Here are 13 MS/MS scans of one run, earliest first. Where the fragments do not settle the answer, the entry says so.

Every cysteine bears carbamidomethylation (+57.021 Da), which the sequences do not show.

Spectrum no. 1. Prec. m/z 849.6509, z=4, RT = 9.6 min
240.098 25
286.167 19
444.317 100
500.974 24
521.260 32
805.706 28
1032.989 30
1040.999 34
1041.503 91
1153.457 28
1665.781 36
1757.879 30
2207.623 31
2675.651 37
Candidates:
1. EQQLYQHQHQQHQQQQQQPQEQQQQR selected as M+1 | 35%
Peaks accounted for: 240.098 b2-H2O, 521.260 y8²⁺, 1041.503 y8

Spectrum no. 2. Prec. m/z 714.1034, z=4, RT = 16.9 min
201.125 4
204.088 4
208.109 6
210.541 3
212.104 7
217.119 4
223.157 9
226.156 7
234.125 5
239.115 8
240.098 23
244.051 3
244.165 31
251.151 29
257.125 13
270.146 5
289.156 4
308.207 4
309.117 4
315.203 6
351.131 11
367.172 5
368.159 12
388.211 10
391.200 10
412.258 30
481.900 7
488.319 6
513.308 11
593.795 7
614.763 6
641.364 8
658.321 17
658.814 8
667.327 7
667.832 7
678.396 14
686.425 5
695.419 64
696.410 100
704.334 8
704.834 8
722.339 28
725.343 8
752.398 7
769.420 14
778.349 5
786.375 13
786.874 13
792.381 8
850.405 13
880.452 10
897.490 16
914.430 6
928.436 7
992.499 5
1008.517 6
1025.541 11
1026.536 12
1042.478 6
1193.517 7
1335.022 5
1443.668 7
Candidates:
1. LHHQFEHLGSEQQQQQQQQTPAPK selected as M+1 | 99%
Peaks accounted for: 223.157 a2, 226.156 y2-H2O, 244.165 y2, 251.151 b2, 257.125 int(QQ), 270.146 int(TPA), 315.203 y3, 388.211 b3, 412.258 y4, 481.900 b12³⁺, 513.308 y5, 593.795 b10²⁺, 641.364 y6, 658.321 b11²⁺, 722.339 b12²⁺, 752.398 y7-NH3, 769.420 y7, 786.375 b13²⁺, 786.874 b13²⁺ M+1, 792.381 b6, 850.405 b14²⁺, 880.452 y8-NH3, 897.490 y8, 914.430 b15²⁺, 1008.517 y9-NH3, 1025.541 y9, 1026.536 y9 M+1, 1042.478 b17²⁺, 1443.668 b12

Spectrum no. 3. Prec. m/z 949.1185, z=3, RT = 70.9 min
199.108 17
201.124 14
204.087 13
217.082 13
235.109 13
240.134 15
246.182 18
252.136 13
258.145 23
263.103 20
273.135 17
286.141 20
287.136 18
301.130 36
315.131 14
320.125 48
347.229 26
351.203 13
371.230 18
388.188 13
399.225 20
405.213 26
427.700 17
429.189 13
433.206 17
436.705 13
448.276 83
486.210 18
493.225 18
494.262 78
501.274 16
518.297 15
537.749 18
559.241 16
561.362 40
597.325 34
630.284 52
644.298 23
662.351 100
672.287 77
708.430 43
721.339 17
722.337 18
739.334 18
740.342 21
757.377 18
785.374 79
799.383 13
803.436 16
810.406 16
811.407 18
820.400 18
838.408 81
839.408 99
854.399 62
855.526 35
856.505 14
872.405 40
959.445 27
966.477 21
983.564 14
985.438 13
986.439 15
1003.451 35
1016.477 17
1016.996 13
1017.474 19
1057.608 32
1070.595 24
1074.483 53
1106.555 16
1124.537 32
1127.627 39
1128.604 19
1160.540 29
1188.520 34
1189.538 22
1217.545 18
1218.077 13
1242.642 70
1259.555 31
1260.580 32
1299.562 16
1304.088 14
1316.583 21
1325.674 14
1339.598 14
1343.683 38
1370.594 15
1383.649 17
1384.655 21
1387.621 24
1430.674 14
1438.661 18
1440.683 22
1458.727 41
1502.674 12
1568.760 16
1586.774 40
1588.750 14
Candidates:
1. HYGAGWLSMANAGADTN(deam)GSQFFITTVK | 98%
Peaks accounted for: 201.124 int(LS), 217.082 int(DT), 246.182 y2, 273.135 a2, 301.130 b2, 315.131 int(AGAD), 347.229 y3, 427.700 b8-H2O²⁺, 429.189 b4, 436.705 b8²⁺, 448.276 y4, 486.210 b5, 493.225 b9-H2O²⁺, 537.749 b10²⁺, 561.362 y5, 630.284 b12²⁺, 644.298 a6, 672.287 b6, 708.430 y6, 721.339 y13-NH3²⁺, 757.377 a7, 785.374 b7, 820.400 y16-H2O²⁺, 854.399 b8-H2O, 872.405 b8, 983.564 y8, 985.438 b9-H2O, 986.439 b9-H2O M+1, 1003.451 b9, 1070.595 y9, 1074.483 b10, 1127.627 y10, 1160.540 a11, 1188.520 b11, 1242.642 y11, 1259.555 b12, 1299.562 b13-NH3, 1316.583 b13, 1325.674 y12-H2O, 1343.683 y12, 1370.594 b14-NH3, 1387.621 b14, 1440.683 y13-H2O, 1458.727 y13, 1568.760 y15-H2O, 1586.774 y15

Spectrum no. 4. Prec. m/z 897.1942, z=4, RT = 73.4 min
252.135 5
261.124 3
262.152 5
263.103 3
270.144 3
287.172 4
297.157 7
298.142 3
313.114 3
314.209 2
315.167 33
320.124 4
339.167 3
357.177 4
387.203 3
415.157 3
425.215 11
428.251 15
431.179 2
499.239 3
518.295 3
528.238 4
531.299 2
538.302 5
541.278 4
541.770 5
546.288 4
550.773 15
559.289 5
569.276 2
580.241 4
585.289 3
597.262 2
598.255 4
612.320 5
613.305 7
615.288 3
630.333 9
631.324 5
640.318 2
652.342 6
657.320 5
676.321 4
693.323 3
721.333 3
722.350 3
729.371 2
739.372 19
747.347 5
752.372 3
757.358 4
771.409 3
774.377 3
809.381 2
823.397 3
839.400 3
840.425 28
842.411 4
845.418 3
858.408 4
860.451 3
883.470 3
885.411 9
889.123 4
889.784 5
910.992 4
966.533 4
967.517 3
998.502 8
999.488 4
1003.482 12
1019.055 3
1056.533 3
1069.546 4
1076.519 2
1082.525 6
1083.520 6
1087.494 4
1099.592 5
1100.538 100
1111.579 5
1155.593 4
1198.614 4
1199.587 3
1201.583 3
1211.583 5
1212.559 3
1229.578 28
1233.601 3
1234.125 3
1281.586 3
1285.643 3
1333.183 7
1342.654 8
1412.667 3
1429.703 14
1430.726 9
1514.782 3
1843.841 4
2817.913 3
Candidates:
1. NSLLMAPMPTASTAQILGNNESIEPYTSNIYSR selected as M+2 | 95%
Peaks accounted for: 252.135 int(PTA-H2O), 261.124 int(PY), 262.152 y2, 270.144 int(PTA), 287.172 a3, 297.157 b3-H2O, 298.142 b3-NH3, 314.209 int(SLL), 315.167 b3, 357.177 int(PTAS), 415.157 int(GNNE), 425.215 y3, 428.251 b4, 431.179 int(MAPM), 531.299 a5, 538.302 y4, 541.278 b5-H2O, 541.770 y9-H2O²⁺, 550.773 y9²⁺, 559.289 b5, 612.320 b6-H2O, 613.305 b6-NH3, 615.288 y10²⁺, 630.333 b6, 652.342 y5, 722.350 y6-NH3, 739.372 y6, 823.397 y7-NH3, 840.425 y7, 858.408 b8, 885.411 y15-NH3²⁺, 1003.482 y8, 1056.533 b10, 1082.525 y9-H2O, 1083.520 y9-NH3, 1100.538 y9, 1211.583 y10-H2O, 1212.559 y10-NH3, 1229.578 y10, 1342.654 y11, 1412.667 y12-NH3, 1429.703 y12, 1843.841 y16

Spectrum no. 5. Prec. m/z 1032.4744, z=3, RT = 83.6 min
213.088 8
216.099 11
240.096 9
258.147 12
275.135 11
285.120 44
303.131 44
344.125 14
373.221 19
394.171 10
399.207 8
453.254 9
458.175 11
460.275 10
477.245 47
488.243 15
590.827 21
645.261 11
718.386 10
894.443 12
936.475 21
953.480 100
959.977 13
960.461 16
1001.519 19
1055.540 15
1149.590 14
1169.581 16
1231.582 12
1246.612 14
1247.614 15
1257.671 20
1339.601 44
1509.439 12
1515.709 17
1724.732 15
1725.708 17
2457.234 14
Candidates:
1. SNTIPMDN(deam)WDFLGMSAIMDPPRDDTPR selected as M+2 | 40%
2. SNTIPMDNWDFLGMSAIMDPPRDDTPR selected as M+3 | 20%
The 1 Da shift has two readings: isotope or deamidation.
Peaks accounted for under the best match: 213.088 int(DP), 216.099 int(NT), 275.135 a3, 285.120 b3-H2O, 303.131 b3, 373.221 y3, 477.245 y8²⁺, 488.243 y4, 953.480 y8, 959.977 y17²⁺, 1339.601 y23²⁺

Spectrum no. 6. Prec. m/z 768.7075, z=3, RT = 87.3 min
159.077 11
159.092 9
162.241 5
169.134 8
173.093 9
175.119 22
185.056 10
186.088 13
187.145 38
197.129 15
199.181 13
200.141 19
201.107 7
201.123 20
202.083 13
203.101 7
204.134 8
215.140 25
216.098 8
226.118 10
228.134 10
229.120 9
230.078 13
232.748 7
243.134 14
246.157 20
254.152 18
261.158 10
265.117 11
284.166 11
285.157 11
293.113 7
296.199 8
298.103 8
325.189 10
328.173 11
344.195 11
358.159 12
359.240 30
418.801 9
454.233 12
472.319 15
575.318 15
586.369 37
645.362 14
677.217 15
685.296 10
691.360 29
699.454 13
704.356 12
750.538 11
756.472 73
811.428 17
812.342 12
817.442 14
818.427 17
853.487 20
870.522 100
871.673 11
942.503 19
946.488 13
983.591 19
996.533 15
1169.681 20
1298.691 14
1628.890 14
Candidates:
1. DNDSNMTNLEDALNGLNILAR selected as M+1 | 98%
Peaks accounted for: 175.119 y1, 202.083 a2, 230.078 b2, 246.157 y2, 285.157 int(LNG), 358.159 int(LED), 359.240 y3, 472.319 y4, 586.369 y5, 677.217 b6, 699.454 y6, 756.472 y7, 853.487 y8-NH3, 870.522 y8, 983.591 y9, 1169.681 y11, 1298.691 y12

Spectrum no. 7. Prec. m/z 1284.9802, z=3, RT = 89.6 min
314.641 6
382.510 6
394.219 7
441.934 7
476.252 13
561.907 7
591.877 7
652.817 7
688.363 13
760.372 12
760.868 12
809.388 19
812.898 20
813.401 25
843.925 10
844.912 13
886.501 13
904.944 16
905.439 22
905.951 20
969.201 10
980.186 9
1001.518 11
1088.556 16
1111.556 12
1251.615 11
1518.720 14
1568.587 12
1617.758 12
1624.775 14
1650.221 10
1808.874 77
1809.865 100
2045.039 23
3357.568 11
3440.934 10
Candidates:
1. AGAYLMSDMAHISGLVAAGLIPSPFEYSDVVTTTTHK selected as M+2 | 90%
Peaks accounted for: 394.219 y7²⁺, 476.252 b5, 688.363 y6, 809.388 b16²⁺, 812.898 y14²⁺, 813.401 y14²⁺ M+1, 844.912 b17²⁺, 886.501 y8, 904.944 y16²⁺, 905.439 y16²⁺ M+1, 1001.518 y9, 1088.556 y10, 1251.615 y11, 1518.720 b15, 1617.758 b16, 1624.775 y14, 1808.874 y16, 1809.865 y16 M+1

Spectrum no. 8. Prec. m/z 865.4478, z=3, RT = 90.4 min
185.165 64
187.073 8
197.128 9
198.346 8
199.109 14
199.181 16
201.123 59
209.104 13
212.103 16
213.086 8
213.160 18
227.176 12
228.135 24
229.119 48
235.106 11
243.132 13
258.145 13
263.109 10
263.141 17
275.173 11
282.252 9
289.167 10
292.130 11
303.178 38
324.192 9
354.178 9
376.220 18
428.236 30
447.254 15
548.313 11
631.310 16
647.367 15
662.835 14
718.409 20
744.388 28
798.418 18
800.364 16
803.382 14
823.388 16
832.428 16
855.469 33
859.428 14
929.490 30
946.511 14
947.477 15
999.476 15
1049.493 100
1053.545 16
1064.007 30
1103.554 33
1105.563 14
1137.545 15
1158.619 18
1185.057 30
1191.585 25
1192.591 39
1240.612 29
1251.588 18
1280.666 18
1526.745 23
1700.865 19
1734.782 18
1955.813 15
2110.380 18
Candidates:
1. VINDNFGIIEGLMTTVHAVTATQK plus a sodium ion in place of a proton (+21.982 Da), site not determined | 40%
Peaks accounted for: 185.165 a2, 213.160 b2, 258.145 y2-NH3, 275.173 y2, 324.192 y6²⁺, 376.220 y3, 428.236 y8²⁺, 447.254 y4, 548.313 y5, 647.367 y6, 718.409 y7, 832.428 y23³⁺, 855.469 y8, 859.428 precursor-H2O³⁺, 946.511 y18²⁺, 1137.545 b10, 1191.585 y22²⁺

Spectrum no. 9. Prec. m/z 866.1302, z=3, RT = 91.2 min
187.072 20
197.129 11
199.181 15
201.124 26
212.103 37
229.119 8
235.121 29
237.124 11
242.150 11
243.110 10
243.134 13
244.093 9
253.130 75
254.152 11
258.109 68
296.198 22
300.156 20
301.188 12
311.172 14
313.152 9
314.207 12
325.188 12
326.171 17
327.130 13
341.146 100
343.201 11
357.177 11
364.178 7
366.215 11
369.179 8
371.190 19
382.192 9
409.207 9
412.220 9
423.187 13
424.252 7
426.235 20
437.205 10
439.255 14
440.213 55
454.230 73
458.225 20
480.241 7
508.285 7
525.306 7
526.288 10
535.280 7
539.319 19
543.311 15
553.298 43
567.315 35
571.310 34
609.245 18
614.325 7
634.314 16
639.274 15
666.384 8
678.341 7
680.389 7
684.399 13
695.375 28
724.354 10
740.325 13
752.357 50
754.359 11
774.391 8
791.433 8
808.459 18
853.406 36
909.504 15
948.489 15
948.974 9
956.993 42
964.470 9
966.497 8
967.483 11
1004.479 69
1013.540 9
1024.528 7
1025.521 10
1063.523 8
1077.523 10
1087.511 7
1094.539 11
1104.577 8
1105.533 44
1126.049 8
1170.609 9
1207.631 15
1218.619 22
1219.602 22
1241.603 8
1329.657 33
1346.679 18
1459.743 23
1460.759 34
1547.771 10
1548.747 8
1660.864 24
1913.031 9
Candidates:
1. AGELSLIPNEILQLTPCLHMLPH | 99%
Peaks accounted for: 235.121 y2-H2O, 253.130 y2, 258.109 b3, 296.198 int(LSL-H2O), 300.156 int(GEL), 314.207 int(LSL), 325.188 int(IPN), 341.146 int(PNE), 343.201 a4, 357.177 int(NEI), 366.215 y3, 371.190 b4, 382.192 int(LHM), 440.213 b5-H2O, 454.230 int(IPNE), 458.225 b5, 543.311 a6, 553.298 b6-H2O, 567.315 int(PNEIL), 571.310 b6, 634.314 y5, 639.274 int(PCLHM), 666.384 b7-H2O, 684.399 b7, 695.375 int(PNEILQ), 752.357 int(PCLHML), 948.489 y16-NH3²⁺, 956.993 y16²⁺, 1004.479 y8, 1013.540 y17²⁺, 1024.528 b10, 1087.511 y9-H2O, 1104.577 y19-H2O²⁺, 1105.533 y9, 1218.619 y10, 1329.657 y11-NH3, 1346.679 y11, 1459.743 y12

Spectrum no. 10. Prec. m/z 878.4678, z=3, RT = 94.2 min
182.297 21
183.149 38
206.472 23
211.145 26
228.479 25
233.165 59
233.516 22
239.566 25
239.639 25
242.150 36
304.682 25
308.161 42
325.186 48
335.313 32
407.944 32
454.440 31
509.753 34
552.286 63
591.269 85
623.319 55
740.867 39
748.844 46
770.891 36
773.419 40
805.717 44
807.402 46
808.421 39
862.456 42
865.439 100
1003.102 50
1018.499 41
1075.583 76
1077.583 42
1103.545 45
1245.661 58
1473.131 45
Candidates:
1. NPIGELEHQLLQANPILEAFGNSK selected as M+1 | 90%
Peaks accounted for: 308.161 b3-NH3, 325.186 b3, 509.753 b9²⁺, 552.286 y5, 623.319 y6, 770.891 b14-NH3²⁺, 865.439 y8, 1018.499 b9, 1075.583 y10

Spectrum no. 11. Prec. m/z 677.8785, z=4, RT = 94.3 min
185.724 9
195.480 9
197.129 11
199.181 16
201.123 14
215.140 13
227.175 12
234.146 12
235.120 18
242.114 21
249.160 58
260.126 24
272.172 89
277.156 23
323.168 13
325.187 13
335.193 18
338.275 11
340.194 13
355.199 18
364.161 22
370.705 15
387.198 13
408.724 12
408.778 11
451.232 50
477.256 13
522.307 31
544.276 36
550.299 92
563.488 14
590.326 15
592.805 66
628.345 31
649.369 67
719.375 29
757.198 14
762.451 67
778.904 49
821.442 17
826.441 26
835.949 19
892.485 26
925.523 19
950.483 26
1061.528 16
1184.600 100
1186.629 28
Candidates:
1. YLPPGAQVVLLSATLPHEILEMTSK selected as M+1 | 90%
Peaks accounted for: 234.146 y2, 242.114 int(SAT-H2O), 249.160 a2, 260.126 int(SAT), 277.156 b2, 335.193 y3, 364.161 int(PHE), 451.232 int(PPGAQ), 544.276 y9²⁺, 550.299 int(PPGAQV), 592.805 y10²⁺, 719.375 int(PHEILE), 778.904 y14²⁺, 821.442 y7, 826.441 b8, 925.523 b9, 950.483 y8, 1184.600 y10

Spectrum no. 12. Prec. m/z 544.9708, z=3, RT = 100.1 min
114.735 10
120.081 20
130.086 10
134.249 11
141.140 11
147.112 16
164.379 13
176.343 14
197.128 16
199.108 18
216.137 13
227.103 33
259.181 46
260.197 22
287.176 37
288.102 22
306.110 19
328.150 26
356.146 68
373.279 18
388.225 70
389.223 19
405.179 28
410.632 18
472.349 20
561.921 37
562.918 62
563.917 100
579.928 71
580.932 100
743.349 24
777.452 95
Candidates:
1. (+26)-IFTPEEISSMVLLK | 85%
Peaks accounted for: 120.081 immonium F, 130.086 y1-NH3, 147.112 y1, 259.181 a2, 260.197 y2, 287.176 b2, 288.102 int(SSM-H2O), 306.110 int(SSM), 328.150 int(TPE), 356.146 int(PEE), 373.279 y3, 388.225 b3, 389.223 y7²⁺, 405.179 int(SSMV), 472.349 y4, 743.349 b6, 777.452 y7

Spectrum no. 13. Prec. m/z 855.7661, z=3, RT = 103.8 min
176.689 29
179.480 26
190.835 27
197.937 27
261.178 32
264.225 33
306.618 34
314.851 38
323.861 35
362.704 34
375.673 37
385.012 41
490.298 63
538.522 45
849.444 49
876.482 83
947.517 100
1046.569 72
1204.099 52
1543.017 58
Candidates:
1. YVNLSYIGEGAYGMVASALDTITR selected as M+1 | 60%
Peaks accounted for: 490.298 y4, 876.482 y8, 947.517 y9, 1046.569 y10

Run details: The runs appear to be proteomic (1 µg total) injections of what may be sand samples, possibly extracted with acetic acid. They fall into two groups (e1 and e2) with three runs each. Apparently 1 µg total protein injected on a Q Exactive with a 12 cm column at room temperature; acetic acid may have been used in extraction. Digestion of the proteins employed trypsin. Frag. method: HCD.